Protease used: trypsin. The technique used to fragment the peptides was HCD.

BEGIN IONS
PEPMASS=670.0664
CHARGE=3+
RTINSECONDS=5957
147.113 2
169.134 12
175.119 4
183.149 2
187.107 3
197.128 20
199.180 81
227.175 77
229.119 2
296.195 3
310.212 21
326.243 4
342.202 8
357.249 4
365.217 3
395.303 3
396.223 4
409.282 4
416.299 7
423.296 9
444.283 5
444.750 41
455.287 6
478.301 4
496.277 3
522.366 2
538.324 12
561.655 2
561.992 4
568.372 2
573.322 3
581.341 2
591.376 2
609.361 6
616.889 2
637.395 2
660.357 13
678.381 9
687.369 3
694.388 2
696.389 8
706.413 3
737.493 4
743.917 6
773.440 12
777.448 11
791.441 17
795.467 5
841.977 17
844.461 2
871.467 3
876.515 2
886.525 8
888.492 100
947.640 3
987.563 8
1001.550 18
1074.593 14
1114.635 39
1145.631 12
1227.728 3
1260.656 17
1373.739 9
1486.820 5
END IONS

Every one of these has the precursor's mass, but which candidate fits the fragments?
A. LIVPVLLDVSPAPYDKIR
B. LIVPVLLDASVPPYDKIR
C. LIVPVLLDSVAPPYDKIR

Answer: B, LIVPVLLDASVPPYDKIR. b and y ions matched to peaks: 17 for A, 21 for B and 19 for C.

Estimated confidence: 0.99
Peak identities:
169.134 int(VP-CO)
175.119 y1
187.107 int(SV)
197.128 int(VP)
199.180 a2
227.175 b2
229.119 int(LD)
296.195 int(VPV)
310.212 int(IVP)
326.243 b3
342.202 int(LLD)
395.303 a4
396.223 y6(2+)
409.282 int(IVPV)
416.299 y3
423.296 b4
444.750 y7(2+)
522.366 b5
538.324 int(PVLLD)
561.655 y15(3+)
561.992 y15(3+) iso1
573.322 y10(2+)
609.361 int(PVLLDA)
687.369 y12(2+)
694.388 y5
743.917 y13(2+)
791.441 y6
841.977 y15(2+)
871.467 y7-NH3
888.492 y7
987.563 y8
1074.593 y9
1145.631 y10
1260.656 y11
1373.739 y12
1486.820 y13
Likely interfering peptide: IILDLISESPIK/2 at m/z 670.91, with y1 147.113, y3 357.249, y4 444.283, b4 455.287, b5 568.372, y6 660.357, y7 773.440, y8 886.525, y9 1001.550, y10 1114.635